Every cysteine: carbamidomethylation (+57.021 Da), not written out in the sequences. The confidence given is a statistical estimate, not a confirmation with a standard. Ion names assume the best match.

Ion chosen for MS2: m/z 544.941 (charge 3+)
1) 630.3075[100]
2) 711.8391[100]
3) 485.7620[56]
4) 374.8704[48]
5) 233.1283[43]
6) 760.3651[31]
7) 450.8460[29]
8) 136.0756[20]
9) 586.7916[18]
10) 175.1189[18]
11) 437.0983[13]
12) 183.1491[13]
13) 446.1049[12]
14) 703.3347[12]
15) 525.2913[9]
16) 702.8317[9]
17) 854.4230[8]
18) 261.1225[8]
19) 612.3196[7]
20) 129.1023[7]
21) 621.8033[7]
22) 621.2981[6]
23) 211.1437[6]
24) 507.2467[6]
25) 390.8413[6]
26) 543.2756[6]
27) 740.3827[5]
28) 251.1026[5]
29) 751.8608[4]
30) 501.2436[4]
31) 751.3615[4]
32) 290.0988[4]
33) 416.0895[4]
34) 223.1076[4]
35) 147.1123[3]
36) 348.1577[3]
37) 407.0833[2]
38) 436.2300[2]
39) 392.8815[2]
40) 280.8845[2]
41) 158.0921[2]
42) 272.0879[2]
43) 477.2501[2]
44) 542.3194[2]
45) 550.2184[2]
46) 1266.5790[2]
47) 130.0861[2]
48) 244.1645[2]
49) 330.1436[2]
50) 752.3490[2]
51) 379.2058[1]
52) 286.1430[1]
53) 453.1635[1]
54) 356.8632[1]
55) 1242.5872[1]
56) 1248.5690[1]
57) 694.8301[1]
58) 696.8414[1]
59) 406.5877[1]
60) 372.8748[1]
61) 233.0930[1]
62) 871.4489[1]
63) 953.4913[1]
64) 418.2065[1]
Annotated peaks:
- y11^2+, 630.3075
- y12^2+, 711.8391
- y8^2+, 485.7620
- int PY-CO, 233.1283
- y13^2+, 760.3651
- immonium Y, 136.0756
- y10^2+, 586.7916
- y1, 175.1189
- a2, 183.1491
- y12-H2O^2+ 13C, 703.3347
- y4-NH3, 525.2913
- y12-H2O^2+, 702.8317
- y7-NH3, 854.4230
- int PY, 261.1225
- y5-NH3, 612.3196
- y11-H2O^2+ 13C, 621.8033
- y11-H2O^2+, 621.2981
- b2, 211.1437
- y13^3+, 507.2467
- y9^2+, 543.2756
- y6-NH3, 740.3827
- int YS, 251.1026
- y13-H2O^2+ 13C, 751.8608
- y13-H2O^2+, 751.3615
- int SSD, 290.0988
- int YS-CO, 223.1076
- int PYS, 348.1577
- y7^2+, 436.2300
- y1-NH3, 158.0921
- int SSD-H2O, 272.0879
- y8-NH3^2+, 477.2501
- y4, 542.3194
- int PYS-H2O, 330.1436
- y6^2+, 379.2058
- int YSSD, 453.1635
- y11-NH3, 1242.5872
- int YS-H2O, 233.0930
- y7, 871.4489
- y8-NH3, 953.4913
Peptide call: LPYSSDVNQSPNRR, confident, 99%
Molecular formula: C68H109N23O24
Theoretical neutral mass: 1631.8016 Da
Observed mass: 1631.801 Da
Stretches of unproven order: Q9-S10, P11-R13

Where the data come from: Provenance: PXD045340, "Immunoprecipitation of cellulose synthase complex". The material is from Arabidopsis thaliana. Recorded for this sample: material: seedlings; genotype: expressing LTi6b-GFP; treatment: control bait LTi6b-GFP; time: 10 days old; extract: GFP-Trap immunoprecipitation, on-bead trypsin digest. Digestion of the proteins employed trypsin. Fragmentation was carried out by HCD, with Q Exactive as the instrument.